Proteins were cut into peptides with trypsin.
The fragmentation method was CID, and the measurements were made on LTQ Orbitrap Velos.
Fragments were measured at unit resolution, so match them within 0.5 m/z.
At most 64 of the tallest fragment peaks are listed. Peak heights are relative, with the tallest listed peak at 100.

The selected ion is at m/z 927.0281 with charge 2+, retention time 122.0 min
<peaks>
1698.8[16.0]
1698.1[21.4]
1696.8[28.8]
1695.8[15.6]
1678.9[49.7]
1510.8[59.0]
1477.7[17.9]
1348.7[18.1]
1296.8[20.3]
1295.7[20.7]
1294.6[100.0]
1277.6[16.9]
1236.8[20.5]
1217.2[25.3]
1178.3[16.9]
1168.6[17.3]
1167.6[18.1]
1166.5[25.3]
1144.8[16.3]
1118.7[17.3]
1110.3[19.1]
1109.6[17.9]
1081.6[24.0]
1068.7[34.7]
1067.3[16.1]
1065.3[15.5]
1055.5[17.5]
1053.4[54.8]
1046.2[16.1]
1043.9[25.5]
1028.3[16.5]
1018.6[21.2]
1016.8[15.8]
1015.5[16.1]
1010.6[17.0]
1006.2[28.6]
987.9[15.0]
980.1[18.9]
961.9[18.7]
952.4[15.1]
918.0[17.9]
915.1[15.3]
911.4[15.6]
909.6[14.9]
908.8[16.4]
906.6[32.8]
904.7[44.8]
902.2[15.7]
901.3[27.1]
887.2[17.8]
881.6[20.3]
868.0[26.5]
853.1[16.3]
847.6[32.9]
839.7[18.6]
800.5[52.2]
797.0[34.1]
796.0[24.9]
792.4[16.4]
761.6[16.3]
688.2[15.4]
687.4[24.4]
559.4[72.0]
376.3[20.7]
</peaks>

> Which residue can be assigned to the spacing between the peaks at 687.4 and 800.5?
The gap amounts to 113.1; the matching residue is leucine or isoleucine (L/I) at residue mass 113.1.

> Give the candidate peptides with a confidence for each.
[TMT6plex]-LTDQLPLIIVC[Nethylmaleimide]DR 99%

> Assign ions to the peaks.
559.4 b3, 687.4 b4, 800.5 b5, 918.0 parent-H2O 2+, 1010.6 b7, 1053.4 y8, 1166.5 y9, 1167.6 y9 isotope, 1236.8 b9, 1277.6 y10-NH3, 1294.6 y10, 1295.7 y10 isotope, 1510.8 y12, 1678.9 b12

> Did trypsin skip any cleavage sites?
The peptide contains none.

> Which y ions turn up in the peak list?
y8, y9, y10 and y12.

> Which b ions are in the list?
b3, b4, b5, b7, b9 and b12.